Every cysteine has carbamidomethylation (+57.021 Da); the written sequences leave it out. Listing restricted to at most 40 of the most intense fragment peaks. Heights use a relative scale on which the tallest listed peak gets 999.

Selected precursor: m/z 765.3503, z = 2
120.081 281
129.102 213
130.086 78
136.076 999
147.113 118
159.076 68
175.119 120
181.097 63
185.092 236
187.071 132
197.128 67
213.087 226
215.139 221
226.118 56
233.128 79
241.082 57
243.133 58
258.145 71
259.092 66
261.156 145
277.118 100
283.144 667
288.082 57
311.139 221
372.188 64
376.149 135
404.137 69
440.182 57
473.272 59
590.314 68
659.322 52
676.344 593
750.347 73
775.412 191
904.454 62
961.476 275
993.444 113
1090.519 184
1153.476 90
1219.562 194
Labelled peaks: 175.119 y1, 676.344 y6, 775.412 y7, 904.454 y8, 961.476 y9, 1090.519 y10, 1219.562 y11, 311.139 b2, 440.182 b3, 659.322 y6-NH3, 283.144 a2, 159.076 internal-EG-CO, 185.092 internal-PS, 187.071 internal-EG, 197.128 internal-VP, 241.082 internal-EE-H2O, 259.092 internal-EE, 277.118 internal-FE, 120.081 imm. F, 136.076 imm. Y
Putative IDs:
* YFEEGEVPSMSVR, firm, 99%
PTMs: none
Formula: C67H100N16O23S
Precursor error: -0.5 ppm
Intensity explained: 69%
Cleavages seen: 7 of 12
Residues the ladder does not order: Y1-F2, P8-V12

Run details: Species in the dataset: Spodoptera frugiperda and Trichoplusia ni. Sample conditions: strain: Sf21; material: cells; extract: tryptic peptides, high pH reversed-phase prefractionated; method: MaxQuant Andromeda peak list, HCD FTMS. Digestion of the proteins employed trypsin. Where isotope peaks gave a fragment's charge, it was converted to its singly charged m/z.